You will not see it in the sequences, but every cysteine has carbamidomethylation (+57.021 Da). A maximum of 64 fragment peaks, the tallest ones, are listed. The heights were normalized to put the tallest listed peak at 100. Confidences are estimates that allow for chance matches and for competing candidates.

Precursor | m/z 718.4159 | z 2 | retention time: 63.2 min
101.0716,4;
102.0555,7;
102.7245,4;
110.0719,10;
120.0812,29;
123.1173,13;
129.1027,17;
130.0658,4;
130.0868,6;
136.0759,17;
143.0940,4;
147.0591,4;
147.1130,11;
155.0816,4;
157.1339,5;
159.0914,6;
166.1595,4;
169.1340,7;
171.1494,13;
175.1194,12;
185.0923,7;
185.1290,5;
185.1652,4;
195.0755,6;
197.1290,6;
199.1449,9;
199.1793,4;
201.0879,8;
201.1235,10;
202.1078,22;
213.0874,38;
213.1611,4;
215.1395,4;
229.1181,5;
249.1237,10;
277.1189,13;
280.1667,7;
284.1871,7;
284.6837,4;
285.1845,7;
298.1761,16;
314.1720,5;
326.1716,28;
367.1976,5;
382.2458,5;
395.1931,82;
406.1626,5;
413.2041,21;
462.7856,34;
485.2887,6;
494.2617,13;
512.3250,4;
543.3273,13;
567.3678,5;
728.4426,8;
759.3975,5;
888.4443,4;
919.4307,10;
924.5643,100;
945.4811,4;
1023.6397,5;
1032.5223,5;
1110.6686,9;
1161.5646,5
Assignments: internal VP-28 at 169.1340; y1 at 175.1194; a2 at 185.0923; b2-18 at 195.0755; internal VP at 197.1290; internal IS at 201.1235; b2 at 213.0874; internal TL at 215.1395; a3 at 298.1761; b3 at 326.1716; internal PVGK at 382.2458; b4-18 at 395.1931; b4 at 413.2041; y9(2+) at 462.7856; b5-18 at 494.2617; y10(2+) at 512.3250; y5 at 543.3273; y7 at 728.4426; y9 at 924.5643; y10 at 1023.6397; y11 at 1110.6686
Peptide call: [Formyl]-SPISVPVGKPTLGR (75%); alternatively S[Formyl]PISVPVGKPTLGR (10%)
The fragments leave the site open.
Organism: Ectocarpus siliculosus

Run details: Taxonomy: Ectocarpus siliculosus. Sample conditions: strain: Ec32; material: histones from isolated nuclei; extract: acid-extracted histones, SDS-PAGE gel band, protease digest. Digested with trypsin. Mass spectrometer Q Exactive HF-X, fragmentation HCD.